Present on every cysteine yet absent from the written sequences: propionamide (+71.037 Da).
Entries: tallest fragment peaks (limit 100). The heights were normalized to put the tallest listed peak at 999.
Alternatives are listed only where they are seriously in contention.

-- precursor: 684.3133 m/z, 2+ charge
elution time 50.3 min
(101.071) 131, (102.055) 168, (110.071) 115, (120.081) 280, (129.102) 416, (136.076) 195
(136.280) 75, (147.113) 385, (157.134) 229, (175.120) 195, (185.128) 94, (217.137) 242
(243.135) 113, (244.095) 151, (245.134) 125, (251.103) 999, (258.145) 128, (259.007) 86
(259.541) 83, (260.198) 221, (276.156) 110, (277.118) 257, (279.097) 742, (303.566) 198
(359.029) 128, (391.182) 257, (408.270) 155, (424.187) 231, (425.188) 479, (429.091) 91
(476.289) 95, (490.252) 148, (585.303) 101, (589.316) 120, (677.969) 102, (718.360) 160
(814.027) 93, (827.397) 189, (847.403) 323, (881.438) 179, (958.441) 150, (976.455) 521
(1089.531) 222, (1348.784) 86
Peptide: DYIEEEVVDEK
Assignment confidence: secure, 99%
PTMs: none
Chemical formula: C59H90N12O25
Calculated mass: 1366.6140 Da
Error: -1.4 ppm
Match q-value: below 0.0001
Measured neutral mass: 1366.612 Da
Residues whose order the peaks leave open: D1-Y2
Peak annotations:
147.113,y1 +K
276.156,y2 +E
391.182,y3 +D
490.252,y4 +V
589.316,y5 +V
718.360,y6 +E
847.403,y7 +E
976.455,y8 +E
1089.531,y9 +I
279.097,b2 +DY
129.102,y1-H2O
258.145,y2-H2O
958.441,y8-H2O
251.103,a2
243.135,int. IE
102.055,Imm-E
136.076,Imm-Y

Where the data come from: The sample analysed here came from Bos taurus. Sample details: strain: German Holstein; material: kidney cortex and medulla; medium: total mixed ration, 15% crude protein. Digestion: trypsin. Measured on Q Exactive HF.